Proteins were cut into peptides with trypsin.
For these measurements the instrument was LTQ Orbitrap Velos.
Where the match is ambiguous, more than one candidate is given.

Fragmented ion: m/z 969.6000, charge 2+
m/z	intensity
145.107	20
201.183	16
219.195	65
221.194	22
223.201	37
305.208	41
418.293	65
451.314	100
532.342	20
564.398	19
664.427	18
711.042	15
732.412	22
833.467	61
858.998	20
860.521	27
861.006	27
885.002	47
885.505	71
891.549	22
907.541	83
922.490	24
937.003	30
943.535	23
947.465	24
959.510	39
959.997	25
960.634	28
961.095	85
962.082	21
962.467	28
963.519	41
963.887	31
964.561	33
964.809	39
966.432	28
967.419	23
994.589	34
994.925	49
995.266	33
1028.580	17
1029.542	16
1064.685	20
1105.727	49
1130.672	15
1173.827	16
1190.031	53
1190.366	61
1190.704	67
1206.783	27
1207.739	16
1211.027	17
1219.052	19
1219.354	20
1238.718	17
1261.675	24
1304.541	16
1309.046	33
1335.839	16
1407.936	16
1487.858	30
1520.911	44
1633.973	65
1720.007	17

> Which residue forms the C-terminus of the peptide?
K = lysine.

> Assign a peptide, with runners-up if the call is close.
[iTRAQ8plex]-LNAETPALFLLK[iTRAQ8plex] [99%]

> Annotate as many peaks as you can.
b1 418.293
y1 451.314
b2 532.342
y2 564.398
b4 732.412
b5 833.467
precursor-NH3++ 961.095
y7 1105.727
y8 1206.783
y9 1335.839
b11 1487.858
y11 1520.911